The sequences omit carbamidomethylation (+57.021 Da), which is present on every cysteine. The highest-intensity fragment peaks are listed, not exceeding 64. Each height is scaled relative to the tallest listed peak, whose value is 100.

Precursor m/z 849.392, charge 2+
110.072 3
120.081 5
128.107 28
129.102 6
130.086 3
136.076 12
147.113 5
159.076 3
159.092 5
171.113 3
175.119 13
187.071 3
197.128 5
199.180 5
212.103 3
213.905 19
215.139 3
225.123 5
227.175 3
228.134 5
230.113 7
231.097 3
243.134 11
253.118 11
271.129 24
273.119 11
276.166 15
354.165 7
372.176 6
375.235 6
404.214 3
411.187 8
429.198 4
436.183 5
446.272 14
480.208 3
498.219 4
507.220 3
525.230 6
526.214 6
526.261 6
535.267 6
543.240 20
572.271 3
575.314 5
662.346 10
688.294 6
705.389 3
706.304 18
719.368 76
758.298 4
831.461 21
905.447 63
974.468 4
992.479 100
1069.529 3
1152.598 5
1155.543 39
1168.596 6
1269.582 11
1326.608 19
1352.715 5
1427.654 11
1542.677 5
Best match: (+42.01)-LDTGNYSWGSEAVTR
Probability correct: 0.75
Precursor neutral mass: 1696.769 Da
Peaks accounted for: y1+ = 175.119, y2+ = 276.166, y3+ = 375.235, y4+ = 446.272, y5+ = 575.314, y6+ = 662.346, y7+ = 719.368, y8+ = 905.447, y9+ = 992.479, y10+ = 1155.543, y11+ = 1269.582, y12+ = 1326.608, y13+ = 1427.654, y14+ = 1542.677, b2+ = 271.129, b3+ = 372.176, b4+ = 429.198, b5+ = 543.240, b6+ = 706.304, y9-H2O+ = 974.468, b2-H2O+ = 253.118, b3-H2O+ = 354.165, b4-H2O+ = 411.187, b5-H2O+ = 525.230, b5-NH3+ = 526.214, b6-H2O+ = 688.294, a1+ = 128.107, a2+ = 243.134, TG internal = 159.076, AV internal = 171.113, TGN internal = 273.119, TGNY internal = 436.183, imm Y = 136.076, imm W = 159.092

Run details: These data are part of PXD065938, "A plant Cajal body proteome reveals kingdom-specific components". The sample originates from Nicotiana benthamiana. The sample: material: leaf; extract: streptavidin-enriched biotinylated proteins; treatment: biotin labelling; method: Q Exactive HF, top7; pooled peak list. The proteins had been digested by trypsin. Fragment peaks have been charge-reduced to 1+ wherever their charge could be determined.